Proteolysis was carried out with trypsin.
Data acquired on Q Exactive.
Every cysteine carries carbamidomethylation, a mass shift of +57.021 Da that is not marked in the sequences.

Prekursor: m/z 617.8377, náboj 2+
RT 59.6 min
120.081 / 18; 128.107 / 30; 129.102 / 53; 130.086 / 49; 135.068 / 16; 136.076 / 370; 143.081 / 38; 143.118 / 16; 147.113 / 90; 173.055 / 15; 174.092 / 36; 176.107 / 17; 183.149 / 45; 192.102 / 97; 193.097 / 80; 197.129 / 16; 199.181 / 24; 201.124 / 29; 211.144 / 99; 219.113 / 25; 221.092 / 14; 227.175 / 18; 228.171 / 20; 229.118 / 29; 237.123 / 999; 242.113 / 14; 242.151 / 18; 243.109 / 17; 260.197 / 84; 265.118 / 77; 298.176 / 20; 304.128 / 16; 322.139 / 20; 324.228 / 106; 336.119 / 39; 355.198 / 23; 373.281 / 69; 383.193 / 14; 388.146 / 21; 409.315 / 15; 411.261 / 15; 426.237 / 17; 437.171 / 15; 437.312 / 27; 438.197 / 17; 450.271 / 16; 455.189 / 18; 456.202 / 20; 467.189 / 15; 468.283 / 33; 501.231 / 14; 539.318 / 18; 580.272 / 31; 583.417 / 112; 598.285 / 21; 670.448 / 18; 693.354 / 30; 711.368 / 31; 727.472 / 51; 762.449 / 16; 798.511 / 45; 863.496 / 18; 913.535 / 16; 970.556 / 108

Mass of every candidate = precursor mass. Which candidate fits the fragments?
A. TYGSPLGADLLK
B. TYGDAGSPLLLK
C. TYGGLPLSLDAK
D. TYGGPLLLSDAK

Best fit: B
Matched b and y ion counts: 7 for A, 12 for B, 5 for C and 5 for D.

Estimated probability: 0.99
Interpreted peaks: 147.11 -> y1 | 260.20 -> y2 | 373.28 -> y3 | 583.42 -> y5 | 670.45 -> y6 | 727.47 -> y7 | 798.51 -> y8 | 913.54 -> y9 | 970.56 -> y10 | 265.12 -> b2 | 322.14 -> b3 | 437.17 -> b4 | 129.10 -> y1-H2O | 130.09 -> y1-NH3 | 304.13 -> b3-H2O | 237.12 -> a2 | 173.06 -> internal-GD | 183.15 -> internal-PL-CO | 193.10 -> internal-YG-CO | 199.18 -> internal-LL-CO | 211.14 -> internal-PL | 221.09 -> internal-YG | 227.18 -> internal-LL | 242.11 -> internal-GSP | 298.18 -> internal-SPL | 324.23 -> internal-PLL | 336.12 -> internal-YGD | 355.20 -> internal-GSPL | 411.26 -> internal-SPLL | 437.31 -> internal-PLLL | 136.08 -> immonium Y